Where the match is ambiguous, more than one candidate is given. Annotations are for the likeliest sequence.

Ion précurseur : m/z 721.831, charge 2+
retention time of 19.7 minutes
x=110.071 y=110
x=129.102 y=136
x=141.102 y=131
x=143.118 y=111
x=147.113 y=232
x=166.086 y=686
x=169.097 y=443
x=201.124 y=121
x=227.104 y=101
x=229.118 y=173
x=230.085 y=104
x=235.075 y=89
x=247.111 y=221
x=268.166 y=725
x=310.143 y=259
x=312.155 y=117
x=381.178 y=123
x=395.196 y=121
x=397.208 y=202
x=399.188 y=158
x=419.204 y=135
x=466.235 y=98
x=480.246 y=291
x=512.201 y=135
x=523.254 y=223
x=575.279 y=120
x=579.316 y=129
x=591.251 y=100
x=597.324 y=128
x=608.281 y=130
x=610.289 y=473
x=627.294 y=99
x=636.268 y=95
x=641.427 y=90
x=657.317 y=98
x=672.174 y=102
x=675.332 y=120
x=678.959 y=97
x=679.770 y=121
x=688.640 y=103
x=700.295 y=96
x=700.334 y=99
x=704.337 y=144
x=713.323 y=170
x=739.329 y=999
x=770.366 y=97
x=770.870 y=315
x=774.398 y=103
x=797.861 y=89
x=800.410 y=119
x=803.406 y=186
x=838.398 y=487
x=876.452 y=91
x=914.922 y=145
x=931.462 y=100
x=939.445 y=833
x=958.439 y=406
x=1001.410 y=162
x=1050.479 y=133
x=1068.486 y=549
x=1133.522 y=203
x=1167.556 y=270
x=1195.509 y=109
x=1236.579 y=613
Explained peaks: 147.11 (y1); 310.14 (y2); 512.20 (y4); 739.33 (y6); 838.40 (y7); 419.20 (b3); 704.34 (b6); 803.41 (b7); 931.46 (b8); 466.24 (b8^2); 1133.52 (b10); 129.10 (y1-18); 713.32 (prec-17^2)
Candidates:
1. RFDDAVVQSDM[Dioxidation]K, 90%
Mods: dioxidation on M11
Calculated mass: 1441.6507 Da
Backbone bonds with an ion: 7 of 11
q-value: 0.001
Taxon: Homo sapiens
Precursor neutral mass: 1441.647 Da
Residues whose order the peaks leave open: R1-D3, D4-A5, S9-D10

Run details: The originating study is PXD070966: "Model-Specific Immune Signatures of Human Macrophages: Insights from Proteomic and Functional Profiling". The sample was taken from Homo sapiens. The protein sample was treated with trypsin for digestion. Measured on Orbitrap Exploris 480 (HCD).